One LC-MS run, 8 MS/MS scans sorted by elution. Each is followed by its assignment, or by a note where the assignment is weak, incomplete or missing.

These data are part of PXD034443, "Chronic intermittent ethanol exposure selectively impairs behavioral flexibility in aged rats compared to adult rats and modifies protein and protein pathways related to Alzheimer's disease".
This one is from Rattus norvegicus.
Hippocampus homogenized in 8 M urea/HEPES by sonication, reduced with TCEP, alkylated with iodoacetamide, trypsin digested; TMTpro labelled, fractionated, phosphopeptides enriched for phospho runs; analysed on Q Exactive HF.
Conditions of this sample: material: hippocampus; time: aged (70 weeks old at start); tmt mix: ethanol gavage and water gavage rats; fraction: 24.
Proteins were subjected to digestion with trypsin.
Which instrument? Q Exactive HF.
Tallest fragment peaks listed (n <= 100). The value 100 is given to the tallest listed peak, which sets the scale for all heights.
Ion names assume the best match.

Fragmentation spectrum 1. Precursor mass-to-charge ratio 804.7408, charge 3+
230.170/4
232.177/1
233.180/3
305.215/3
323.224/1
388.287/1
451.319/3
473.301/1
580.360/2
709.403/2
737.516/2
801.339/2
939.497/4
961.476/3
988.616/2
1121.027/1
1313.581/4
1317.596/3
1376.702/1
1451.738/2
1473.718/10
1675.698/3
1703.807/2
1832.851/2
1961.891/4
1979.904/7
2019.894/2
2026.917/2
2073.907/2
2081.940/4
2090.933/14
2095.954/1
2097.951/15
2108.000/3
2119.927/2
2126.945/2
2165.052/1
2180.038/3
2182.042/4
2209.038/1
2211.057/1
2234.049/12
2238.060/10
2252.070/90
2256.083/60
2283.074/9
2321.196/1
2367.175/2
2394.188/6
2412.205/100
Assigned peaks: 451.319 y_1 +K(+304.21), 580.360 y_2 +E, 709.403 y_3 +E, 939.497 y_5 +TE, 1675.698 y_11, 737.516 b_1 +(+304.21)-K(+304.21), 988.616 b_3 +HN, 1473.718 b_7, 1703.807 b_9 +TE, 1832.851 b_10 +E, 1961.891 b_11 +E, 2412.205 parent, 305.215 tag ion
Suggested sequence: (+304.21)-K(+304.21)HNMC(+57.02)GDTEEEK(+304.21) and a sodium ion in place of a proton (+21.982 Da), position not fixed by the fragments [40%] / anything else [60%]
Neutral mass: 2411.201 Da

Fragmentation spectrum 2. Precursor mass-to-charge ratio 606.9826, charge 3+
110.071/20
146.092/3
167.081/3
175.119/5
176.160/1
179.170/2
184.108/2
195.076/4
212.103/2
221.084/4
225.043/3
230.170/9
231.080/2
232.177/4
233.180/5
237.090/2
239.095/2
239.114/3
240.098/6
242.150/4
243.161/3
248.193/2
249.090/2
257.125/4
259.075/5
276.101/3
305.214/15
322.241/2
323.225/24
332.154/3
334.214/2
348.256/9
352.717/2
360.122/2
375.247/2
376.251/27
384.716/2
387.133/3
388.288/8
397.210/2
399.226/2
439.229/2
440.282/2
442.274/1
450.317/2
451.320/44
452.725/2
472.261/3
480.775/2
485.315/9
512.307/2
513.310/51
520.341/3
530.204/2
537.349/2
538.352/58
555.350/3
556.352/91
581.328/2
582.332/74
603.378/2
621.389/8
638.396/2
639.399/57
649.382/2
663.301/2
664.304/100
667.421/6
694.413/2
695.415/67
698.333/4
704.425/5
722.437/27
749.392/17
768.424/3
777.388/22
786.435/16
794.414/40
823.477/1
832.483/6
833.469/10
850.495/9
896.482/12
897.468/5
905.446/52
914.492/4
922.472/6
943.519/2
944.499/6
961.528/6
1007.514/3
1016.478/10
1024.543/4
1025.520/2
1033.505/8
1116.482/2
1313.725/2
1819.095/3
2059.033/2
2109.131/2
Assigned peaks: 451.320 y_1 +K(+304.21), 538.352 y_2 +S, 639.399 y_3 +T, 786.435 y_4 +M(+15.99), 914.492 y_5 +Q, 376.251 b_1 +(+304.21)-A, 513.310 b_2 +H, 664.304 b_3 +C(+47.98), 777.388 b_4 +I, 905.446 b_5 +Q, 1033.505 b_6 +Q, 520.341 y_2-H2O, 621.389 y_3-H2O, 722.437 y_4-CH4SO, 768.424 y_4-H2O, 384.716 y_4-H2O++, 850.495 y_5-CH4SO, 896.482 y_5-H2O, 897.468 y_5-NH3, 1024.543 y_6-H2O, 1025.520 y_6-NH3, 1016.478 b_6-NH3, 348.256 a_1, 485.315 a_2, 749.392 a_4, 231.080 int(M(+15.99)T-H2O), 242.150 int(IQ), 249.090 int(M(+15.99)T), 257.125 int(QQ), 276.101 int(QM(+15.99)), 530.204 int(HC(+47.98)IQ), 110.071 imm(H), 305.214 tag ion
Suggested sequence: (+304.21)-AHC(+47.98)IQQM(+15.99)TSK(+304.21) [90%]
Modifications: a TMTpro tag on the N-terminus, trioxidation on C3, oxidation on M7 and a TMTpro tag on K10 | Bond coverage: 9 of 9 | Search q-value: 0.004 | Neutral mass: 1817.926 Da

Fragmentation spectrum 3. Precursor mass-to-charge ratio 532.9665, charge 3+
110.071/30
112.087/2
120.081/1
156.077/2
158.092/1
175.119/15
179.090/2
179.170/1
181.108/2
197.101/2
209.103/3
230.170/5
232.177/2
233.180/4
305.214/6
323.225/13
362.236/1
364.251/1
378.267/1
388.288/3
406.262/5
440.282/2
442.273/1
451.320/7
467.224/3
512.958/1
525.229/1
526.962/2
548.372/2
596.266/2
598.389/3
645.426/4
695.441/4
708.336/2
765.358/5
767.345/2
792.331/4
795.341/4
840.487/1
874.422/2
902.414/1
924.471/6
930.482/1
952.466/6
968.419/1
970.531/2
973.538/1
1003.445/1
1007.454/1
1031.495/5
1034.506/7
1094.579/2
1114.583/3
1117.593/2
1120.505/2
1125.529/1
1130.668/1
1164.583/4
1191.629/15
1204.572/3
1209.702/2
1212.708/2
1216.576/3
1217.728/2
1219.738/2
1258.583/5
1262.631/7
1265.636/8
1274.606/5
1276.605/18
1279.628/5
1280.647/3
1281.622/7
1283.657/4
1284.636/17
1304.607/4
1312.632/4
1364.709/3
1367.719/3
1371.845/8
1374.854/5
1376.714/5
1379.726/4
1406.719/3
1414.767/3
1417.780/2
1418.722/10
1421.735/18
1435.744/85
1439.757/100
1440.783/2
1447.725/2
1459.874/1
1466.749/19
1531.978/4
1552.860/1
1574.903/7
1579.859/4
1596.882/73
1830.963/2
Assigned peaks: 451.320 y_1 +K(+304.21), 548.372 y_2 +P, 645.426 y_3 +P, 1094.579 y_8, 1191.629 y_9 +P, 406.262 b_1 +(+304.21)-T, 952.466 b_7, 378.267 a_1, 924.471 a_7, 526.962 parent-H2O+++, 1596.882 parent, 305.214 tag ion
Suggested sequence: (+304.21)-TPPGSGEPPK(+304.21) with a sodium ion in place of a proton (+21.982 Da); the site is not settled [40%] / anything else [60%]
Neutral mass: 1595.878 Da

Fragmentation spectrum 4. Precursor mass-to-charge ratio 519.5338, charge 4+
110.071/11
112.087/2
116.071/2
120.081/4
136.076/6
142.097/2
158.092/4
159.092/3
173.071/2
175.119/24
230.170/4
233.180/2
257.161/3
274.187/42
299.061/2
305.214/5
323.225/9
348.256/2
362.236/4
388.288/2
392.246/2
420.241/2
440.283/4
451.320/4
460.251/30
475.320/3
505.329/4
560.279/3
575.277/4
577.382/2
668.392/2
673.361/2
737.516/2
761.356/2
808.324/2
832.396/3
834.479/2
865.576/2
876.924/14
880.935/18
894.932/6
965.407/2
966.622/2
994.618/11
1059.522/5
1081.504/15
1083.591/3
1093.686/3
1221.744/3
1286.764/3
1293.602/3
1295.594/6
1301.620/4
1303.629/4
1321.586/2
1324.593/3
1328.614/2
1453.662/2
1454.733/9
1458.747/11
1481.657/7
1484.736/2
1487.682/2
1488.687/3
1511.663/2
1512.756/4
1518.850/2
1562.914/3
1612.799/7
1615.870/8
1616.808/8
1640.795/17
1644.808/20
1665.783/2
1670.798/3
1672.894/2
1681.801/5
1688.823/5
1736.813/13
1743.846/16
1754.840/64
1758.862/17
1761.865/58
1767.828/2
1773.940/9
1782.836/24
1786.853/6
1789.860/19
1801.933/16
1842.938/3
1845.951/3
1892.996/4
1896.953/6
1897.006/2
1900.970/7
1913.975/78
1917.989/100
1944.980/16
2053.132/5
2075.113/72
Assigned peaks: nothing assigned
Suggested sequence: no peptide assigned
Neutral mass: 2074.106 Da

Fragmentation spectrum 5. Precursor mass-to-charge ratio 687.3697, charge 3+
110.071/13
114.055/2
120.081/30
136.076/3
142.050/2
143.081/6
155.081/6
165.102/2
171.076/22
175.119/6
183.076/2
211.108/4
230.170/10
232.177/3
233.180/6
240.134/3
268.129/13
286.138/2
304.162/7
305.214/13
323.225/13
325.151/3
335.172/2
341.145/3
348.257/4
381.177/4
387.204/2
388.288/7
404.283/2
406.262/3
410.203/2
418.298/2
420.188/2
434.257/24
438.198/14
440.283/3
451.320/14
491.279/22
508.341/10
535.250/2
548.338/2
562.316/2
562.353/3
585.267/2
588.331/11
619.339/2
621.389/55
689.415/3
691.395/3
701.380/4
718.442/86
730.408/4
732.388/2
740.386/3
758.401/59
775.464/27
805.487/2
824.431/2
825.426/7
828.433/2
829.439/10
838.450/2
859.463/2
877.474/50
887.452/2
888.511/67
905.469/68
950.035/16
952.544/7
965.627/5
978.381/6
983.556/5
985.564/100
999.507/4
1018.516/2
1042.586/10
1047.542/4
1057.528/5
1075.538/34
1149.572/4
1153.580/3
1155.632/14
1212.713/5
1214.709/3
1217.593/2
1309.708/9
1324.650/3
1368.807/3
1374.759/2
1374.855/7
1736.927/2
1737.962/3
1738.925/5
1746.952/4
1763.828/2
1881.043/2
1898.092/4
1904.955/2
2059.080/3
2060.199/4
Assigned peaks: 451.320 y_1 +K(+304.21), 508.341 y_2 +G, 621.389 y_3 +P(+15.99), 718.442 y_4 +P, 775.464 y_5 +G, 888.511 y_6 +P(+15.99), 985.564 y_7 +P, 1042.586 y_8 +G, 1155.632 y_9 +P(+15.99), 434.257 b_1 +(+304.21)-E, 491.279 b_2 +G, 588.331 b_3 +P, 701.380 b_4 +P(+15.99), 758.401 b_5 +G, 905.469 b_6 +F, 1018.516 b_7 +P(+15.99), 1075.538 b_8 +G, 740.386 b_5-H2O, 887.452 b_6-H2O, 1057.528 b_8-H2O, 1324.650 b_11-H2O, 406.262 a_1, 730.408 a_5, 877.474 a_6, 1047.542 a_8, 143.081 int(P(+15.99)G-CO), 155.081 int(GP), 171.076 int(P(+15.99)G), 211.108 int(PP(+15.99)), 268.129 int(GPP(+15.99)), 325.151 int(GPP(+15.99)G), 381.177 int(P(+15.99)GPP(+15.99)), 438.198 int(P(+15.99)GPP(+15.99)G), 535.250 int(P(+15.99)GPP(+15.99)GP), 585.267 int(PP(+15.99)GFP(+15.99)G), 120.081 imm(F), 305.214 tag ion
Suggested sequence: (+304.21)-EGPP(+15.99)GFP(+15.99)GPP(+15.99)GPP(+15.99)GK(+304.21) [75%] / anything else [25%]
Neutral mass: 2059.087 Da

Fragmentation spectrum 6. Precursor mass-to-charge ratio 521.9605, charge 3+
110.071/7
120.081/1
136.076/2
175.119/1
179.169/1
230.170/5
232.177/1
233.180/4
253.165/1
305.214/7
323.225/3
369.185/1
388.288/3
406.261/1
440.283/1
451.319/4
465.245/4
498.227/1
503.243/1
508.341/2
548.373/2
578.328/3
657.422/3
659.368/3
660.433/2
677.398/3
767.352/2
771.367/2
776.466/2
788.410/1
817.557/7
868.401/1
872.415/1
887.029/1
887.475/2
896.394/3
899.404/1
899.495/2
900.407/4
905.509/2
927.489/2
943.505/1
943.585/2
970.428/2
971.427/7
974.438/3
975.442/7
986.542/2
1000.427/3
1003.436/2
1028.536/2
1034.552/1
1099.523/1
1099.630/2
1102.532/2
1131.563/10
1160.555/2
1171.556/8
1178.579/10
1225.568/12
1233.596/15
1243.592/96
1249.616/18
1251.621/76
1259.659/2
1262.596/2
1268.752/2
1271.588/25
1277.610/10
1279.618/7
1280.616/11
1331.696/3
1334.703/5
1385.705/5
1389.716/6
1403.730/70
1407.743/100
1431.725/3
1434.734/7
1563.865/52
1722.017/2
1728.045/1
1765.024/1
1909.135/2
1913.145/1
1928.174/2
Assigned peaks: 451.319 y_1 +K(+304.21), 508.341 y_2 +G, 659.368 y_3 +E(+21.98), 788.410 y_4 +E, 887.475 y_5 +V, 986.542 y_6 +V, 1099.630 y_7 +I, 465.245 b_1 +(+304.21)-C(+57.02), 578.328 b_2 +I, 677.398 b_3 +V, 776.466 b_4 +V, 905.509 b_5 +E, 1563.865 parent, 305.214 tag ion
Suggested sequence: (+304.21)-C(+57.02)IVVEEGK(+304.21), carrying a sodium ion in place of a proton (+21.982 Da) at an undetermined site [40%] / anything else [60%]
Neutral mass: 1562.860 Da

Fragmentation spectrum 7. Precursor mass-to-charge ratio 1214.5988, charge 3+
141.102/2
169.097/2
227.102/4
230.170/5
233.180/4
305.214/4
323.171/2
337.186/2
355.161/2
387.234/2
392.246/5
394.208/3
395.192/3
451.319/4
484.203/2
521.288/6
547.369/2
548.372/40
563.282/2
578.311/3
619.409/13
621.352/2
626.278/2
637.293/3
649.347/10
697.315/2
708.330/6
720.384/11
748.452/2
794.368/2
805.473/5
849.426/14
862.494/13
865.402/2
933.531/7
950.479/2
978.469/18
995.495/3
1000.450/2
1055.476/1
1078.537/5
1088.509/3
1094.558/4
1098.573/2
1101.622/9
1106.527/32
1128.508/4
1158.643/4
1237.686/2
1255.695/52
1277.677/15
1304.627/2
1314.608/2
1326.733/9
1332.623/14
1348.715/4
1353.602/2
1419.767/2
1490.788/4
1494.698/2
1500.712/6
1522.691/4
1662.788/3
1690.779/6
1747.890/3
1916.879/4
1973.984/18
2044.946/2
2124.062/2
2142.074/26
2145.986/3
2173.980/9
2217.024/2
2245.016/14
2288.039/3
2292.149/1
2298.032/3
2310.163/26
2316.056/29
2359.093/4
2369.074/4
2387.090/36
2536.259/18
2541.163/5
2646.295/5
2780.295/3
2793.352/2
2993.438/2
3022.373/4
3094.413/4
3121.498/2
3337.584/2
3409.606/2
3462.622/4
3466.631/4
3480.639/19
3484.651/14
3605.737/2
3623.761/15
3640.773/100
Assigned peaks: 451.319 y_1 +K(+304.21), 548.372 y_2 +P, 619.409 y_3 +A, 748.452 y_4 +E, 805.473 y_5 +G, 862.494 y_6 +G, 933.531 y_7 +A, 1101.622 y_9 +PA, 1158.643 y_10 +G, 1255.695 y_11 +P, 1326.733 y_12 +A, 1747.890 y_16, 1973.984 y_18 +PE, 2142.074 y_20 +PA, 2310.163 y_22 +PA, 2536.259 y_24 +PE, 2793.352 y_26 +EQ, 2993.438 y_28 +AE, 3121.498 y_30 +GA, 392.246 b_1 +(+304.21)-S, 521.288 b_2 +E, 578.311 b_3 +G, 649.347 b_4 +A, 720.384 b_5 +A, 849.426 b_6 +E, 978.469 b_7 +E, 1106.527 b_8 +Q, 1332.623 b_10 +PE, 1500.712 b_12 +PA, 2173.980 b_18, 2245.016 b_19 +A, 2316.056 b_20 +A, 2387.090 b_21 +A, 2541.163 b_23 +PG, 2780.295 b_26 +PAA, 3094.413 b_30, 1237.686 y_11-H2O, 2124.062 y_20-H2O, 2292.149 y_22-H2O, 2646.295 y_25-H2O, 1088.509 b_8-H2O, 1314.608 b_10-H2O, 2298.032 b_20-H2O, 2369.074 b_21-H2O, 621.352 a_4, 950.479 a_7, 1078.537 a_8, 1304.627 a_10, 2145.986 a_18, 2217.024 a_19, 2359.093 a_21, 141.102 int(PA-CO), 169.097 int(PA), 227.102 int(PE), 323.171 int(APGP), 337.186 int(PAPA), 355.161 int(EQP), 394.208 int(PGPAA), 395.192 int(PEPA), 484.203 int(EEQP), 563.282 int(PEPAPA), 305.214 tag ion
Suggested sequence: (+304.21)-SEGAAEEQPEPAPAPEQEAAAPGPAAGGEAPK(+304.21) and a sodium ion in place of a proton (+21.982 Da), position not fixed by the fragments [90%]
Neutral mass: 3640.775 Da

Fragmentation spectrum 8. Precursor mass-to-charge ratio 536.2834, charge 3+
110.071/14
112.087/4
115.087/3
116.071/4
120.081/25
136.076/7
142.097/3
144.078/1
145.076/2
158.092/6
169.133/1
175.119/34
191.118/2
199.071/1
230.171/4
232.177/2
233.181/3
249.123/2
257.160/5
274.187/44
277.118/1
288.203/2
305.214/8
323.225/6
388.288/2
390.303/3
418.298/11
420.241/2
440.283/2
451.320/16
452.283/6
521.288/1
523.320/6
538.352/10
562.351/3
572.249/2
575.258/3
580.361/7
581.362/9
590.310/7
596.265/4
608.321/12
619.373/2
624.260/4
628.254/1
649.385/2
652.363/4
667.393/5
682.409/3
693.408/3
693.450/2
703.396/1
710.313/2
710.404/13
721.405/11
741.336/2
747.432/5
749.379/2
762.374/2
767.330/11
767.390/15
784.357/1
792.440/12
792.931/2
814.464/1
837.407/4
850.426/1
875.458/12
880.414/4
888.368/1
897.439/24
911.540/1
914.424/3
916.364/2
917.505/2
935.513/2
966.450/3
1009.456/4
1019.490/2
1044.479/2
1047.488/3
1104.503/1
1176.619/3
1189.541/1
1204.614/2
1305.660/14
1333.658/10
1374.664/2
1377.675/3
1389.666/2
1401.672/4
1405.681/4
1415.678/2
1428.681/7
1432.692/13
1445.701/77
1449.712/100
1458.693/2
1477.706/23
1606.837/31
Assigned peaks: 175.119 y_1 +R, 274.187 y_2 +V, 762.374 y_8, 875.458 y_9 +I, 1189.541 y_11 +YE(+21.98), 418.298 b_1 +(+304.21)-L, 581.362 b_2 +Y, 1204.614 b_9, 1333.658 b_10 +E, 158.092 y_1-NH3, 257.160 y_2-NH3, 1009.456 y_10-NH3, 390.303 a_1, 1176.619 a_9, 1305.660 a_10, 1606.837 parent, 112.087 imm(R-NH3), 136.076 imm(Y), 305.214 tag ion
Suggested sequence: (+304.21)-LYEIGGGTSEVR and a sodium ion in place of a proton (+21.982 Da), position not fixed by the fragments [90%]
Neutral mass: 1605.828 Da